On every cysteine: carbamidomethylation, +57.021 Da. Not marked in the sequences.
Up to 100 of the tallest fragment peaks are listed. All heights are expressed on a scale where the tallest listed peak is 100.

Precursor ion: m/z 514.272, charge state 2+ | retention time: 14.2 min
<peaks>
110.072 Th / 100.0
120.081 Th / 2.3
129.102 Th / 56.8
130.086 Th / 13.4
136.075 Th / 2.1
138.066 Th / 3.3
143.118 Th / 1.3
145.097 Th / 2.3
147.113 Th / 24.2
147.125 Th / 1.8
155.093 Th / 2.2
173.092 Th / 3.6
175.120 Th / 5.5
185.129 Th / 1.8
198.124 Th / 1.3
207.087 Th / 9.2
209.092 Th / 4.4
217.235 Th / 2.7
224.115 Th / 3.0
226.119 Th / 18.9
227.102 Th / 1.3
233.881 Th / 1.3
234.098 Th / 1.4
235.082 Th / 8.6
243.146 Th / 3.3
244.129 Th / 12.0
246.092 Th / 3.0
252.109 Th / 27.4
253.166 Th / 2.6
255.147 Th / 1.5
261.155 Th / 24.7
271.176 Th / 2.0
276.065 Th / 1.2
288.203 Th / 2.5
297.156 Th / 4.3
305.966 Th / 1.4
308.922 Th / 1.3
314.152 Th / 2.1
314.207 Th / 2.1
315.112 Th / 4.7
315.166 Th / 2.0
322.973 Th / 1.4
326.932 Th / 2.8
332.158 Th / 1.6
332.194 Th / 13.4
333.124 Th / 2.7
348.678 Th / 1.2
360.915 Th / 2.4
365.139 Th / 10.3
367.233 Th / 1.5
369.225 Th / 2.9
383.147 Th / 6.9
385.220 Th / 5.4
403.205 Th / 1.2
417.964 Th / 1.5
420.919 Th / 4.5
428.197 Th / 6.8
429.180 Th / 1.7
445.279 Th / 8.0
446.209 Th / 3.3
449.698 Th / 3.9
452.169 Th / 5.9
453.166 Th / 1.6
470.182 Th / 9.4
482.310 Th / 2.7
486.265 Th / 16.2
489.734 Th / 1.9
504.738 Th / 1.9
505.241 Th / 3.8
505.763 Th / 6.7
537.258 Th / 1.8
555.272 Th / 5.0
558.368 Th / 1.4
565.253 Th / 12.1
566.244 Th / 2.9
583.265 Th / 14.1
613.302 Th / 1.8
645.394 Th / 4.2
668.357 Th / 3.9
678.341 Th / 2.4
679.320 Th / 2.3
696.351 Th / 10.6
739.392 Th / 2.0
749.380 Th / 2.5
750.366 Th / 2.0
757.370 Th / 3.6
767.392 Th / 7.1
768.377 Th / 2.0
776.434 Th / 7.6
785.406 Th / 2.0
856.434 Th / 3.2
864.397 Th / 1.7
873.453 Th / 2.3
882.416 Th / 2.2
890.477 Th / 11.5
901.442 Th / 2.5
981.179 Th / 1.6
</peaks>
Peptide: HNMSILANK
Reliability: 0.99
Modifications: none; Chemical formula: C43H74N14O13S; Explained intensity: 73%; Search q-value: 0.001; Protein's organism: Anncaliia algerae; Neutral mass: 1026.529 Da
Peaks accounted for: 110.072 (immonium H), 129.102 (y1-18), 130.086 (y1-17), 147.113 (y1), 185.129 (internal LA), 224.115 (a2), 234.098 (b2-18), 235.082 (b2-17), 243.146 (y2-18), 244.129 (y2-17), 246.092 (internal NM), 252.109 (b2), 261.155 (y2), 314.207 (internal SIL), 315.112 (internal NMS-18), 315.166 (y3-17), 332.194 (y3), 333.124 (internal NMS), 348.678 (b6(2+)), 365.139 (b3-18), 383.147 (b3), 445.279 (y4), 446.209 (internal NMSI), 452.169 (b4-18), 470.182 (b4), 505.763 (prec-17(2+)), 555.272 (a5), 558.368 (y5), 565.253 (b5-18), 566.244 (b5-17), 583.265 (b5), 645.394 (y6), 668.357 (a6), 678.341 (b6-18), 679.320 (b6-17), 696.351 (b6), 739.392 (a7), 749.380 (b7-18), 750.366 (b7-17), 767.392 (b7), 776.434 (y7), 864.397 (b8-17), 873.453 (y8-17), 890.477 (y8)

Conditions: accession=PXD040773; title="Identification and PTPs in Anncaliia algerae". The sample analysed here came from Anncaliia algerae. Cleavage enzyme: trypsin. MS instrument: Q Exactive HF | fragmentation: HCD.